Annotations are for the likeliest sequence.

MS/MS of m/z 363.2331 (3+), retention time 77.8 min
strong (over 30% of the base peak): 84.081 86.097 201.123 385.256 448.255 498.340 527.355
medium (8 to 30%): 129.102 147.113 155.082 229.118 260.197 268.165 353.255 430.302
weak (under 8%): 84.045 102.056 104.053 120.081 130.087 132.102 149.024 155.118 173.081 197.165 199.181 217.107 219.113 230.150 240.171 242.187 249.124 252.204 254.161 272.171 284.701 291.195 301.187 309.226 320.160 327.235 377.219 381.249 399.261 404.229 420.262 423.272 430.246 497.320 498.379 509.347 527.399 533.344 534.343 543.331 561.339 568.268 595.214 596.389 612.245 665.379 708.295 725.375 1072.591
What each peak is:
y1 +K 147.113
y2 +I 260.197
y4 +GI 430.302
y5 +P 527.355
b2 +KT 230.150
b3 +F 377.219
b4 +A 448.255
b5 +L 561.339
y1-H2O 129.102
y1-NH3 130.087
y2-H2O 242.187
b4-H2O 430.246
b5-H2O 543.331
b5-H2O²⁺ 272.171
a4 420.262
a5 533.344
internal PG 155.082
internal FA 219.113
internal TF 249.124
internal LPG 268.165
internal TFA 320.160
internal LPGI 381.249
imm. K-NH3 84.081
imm. L/I 86.097
imm. F 120.081
Best candidate: KTFALPGIIK
Estimated probability: 99%
Modified residues: none
Molecular formula: C53H90N12O12
Intensity explained: 65%
Protein: F-BAR domain only protein 2 (FCHO2, Q0JRZ9)
Location: 288-297
Taxon: Homo sapiens
Residues the ladder does not order: K1-T2, G7-I8

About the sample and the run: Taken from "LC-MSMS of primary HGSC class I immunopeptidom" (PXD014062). The sample material stems from Homo sapiens. The sample: material: ovarian tumor tissue; clinical group: high-grade serous ovarian carcinoma; extract: MHC class I immunoprecipitated peptides (W6/32). No enzymatic digestion preceded the measurement of these peptides. Measurements were performed with Q Exactive HF as the instrument.